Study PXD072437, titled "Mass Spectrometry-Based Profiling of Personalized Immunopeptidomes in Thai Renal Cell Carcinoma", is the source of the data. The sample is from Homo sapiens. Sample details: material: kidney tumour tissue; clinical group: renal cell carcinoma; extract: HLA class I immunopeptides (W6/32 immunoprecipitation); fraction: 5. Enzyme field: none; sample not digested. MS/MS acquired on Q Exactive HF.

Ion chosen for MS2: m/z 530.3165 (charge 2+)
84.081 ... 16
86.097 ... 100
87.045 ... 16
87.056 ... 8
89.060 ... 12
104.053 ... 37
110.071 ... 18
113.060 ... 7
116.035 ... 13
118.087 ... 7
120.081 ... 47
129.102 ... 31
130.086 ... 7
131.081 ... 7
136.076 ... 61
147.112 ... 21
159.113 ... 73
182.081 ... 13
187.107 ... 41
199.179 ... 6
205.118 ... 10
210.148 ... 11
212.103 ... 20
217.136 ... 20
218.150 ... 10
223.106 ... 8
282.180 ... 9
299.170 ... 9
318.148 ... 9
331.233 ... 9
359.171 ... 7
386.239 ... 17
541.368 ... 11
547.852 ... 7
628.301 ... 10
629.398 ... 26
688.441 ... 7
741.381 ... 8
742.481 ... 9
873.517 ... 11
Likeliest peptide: SVMLGAGLLAK (confidence 99%)
Monoisotopic mass: 1058.6158 Da
Precursor error: +2.5 ppm
Intensity explained: 53%
Backbone bonds with an ion: 6 of 10
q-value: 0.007
Species: Homo sapiens
Order not fixed by the main ion series: S1-V2, G5-L8
Fragment ions:
- immonium K-NH3, 84.081
- immonium L/I, 86.097
- immonium M, 104.053
- y1-H2O, 129.102
- y1-NH3, 130.086
- y1, 147.112
- a2, 159.113
- b2, 187.107
- y2, 218.150
- int LGAG, 299.170
- b3, 318.148
- y3, 331.233
- y7, 629.398
- y8, 742.481
- y9, 873.517